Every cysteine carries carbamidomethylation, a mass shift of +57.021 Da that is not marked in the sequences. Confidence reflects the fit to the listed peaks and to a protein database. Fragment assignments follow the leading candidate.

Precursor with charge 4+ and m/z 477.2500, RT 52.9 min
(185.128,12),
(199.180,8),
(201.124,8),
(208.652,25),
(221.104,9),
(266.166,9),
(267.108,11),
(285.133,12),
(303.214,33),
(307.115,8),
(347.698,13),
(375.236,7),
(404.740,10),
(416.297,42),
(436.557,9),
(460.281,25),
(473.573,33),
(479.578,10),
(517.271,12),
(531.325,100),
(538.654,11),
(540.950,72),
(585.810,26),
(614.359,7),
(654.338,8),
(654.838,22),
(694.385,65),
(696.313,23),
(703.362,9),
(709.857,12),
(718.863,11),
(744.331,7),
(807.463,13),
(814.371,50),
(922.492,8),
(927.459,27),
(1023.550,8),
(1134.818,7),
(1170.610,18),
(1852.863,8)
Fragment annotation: {"y2 +KR": 303.214, "y3 +I": 416.297, "y3++": 208.652, "y4 +D": 531.325, "y4++": 266.166, "y5 +Y": 694.385, "y5++": 347.698, "y6 +L": 807.463, "y7 +D": 922.492, "y8 +T": 1023.550, "y9 +F": 1170.610, "y9++": 585.810, "y10++ +H": 654.338, "y10+++": 436.557, "y11++ +E": 718.863, "y11+++": 479.578, "y12+++ +L": 517.271, "y13+++ +A": 540.950, "y11-H2O++": 709.857, "int(AL)": 185.128, "int(EH)": 267.108, "int(HF)": 285.133, "y10++ 13C": 654.838}
Call: QRALEHFTDLYDIKR with an M+1 precursor
Chance of being right: 50%
Alternatives: Q[Deamidated]RALEHFTDLYDIKR (prob. 40%)
The 1 Da shift has two readings: isotope or deamidation.
Protein's organism: Homo sapiens
Precursor neutral mass: 1904.971 Da (M+1 peak)

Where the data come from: The origin of the sample is Homo sapiens. Sample details: clinical group: acute myeloid leukemia; method: LC-MS/MS, Q Exactive. The method of fragmentation was HCD.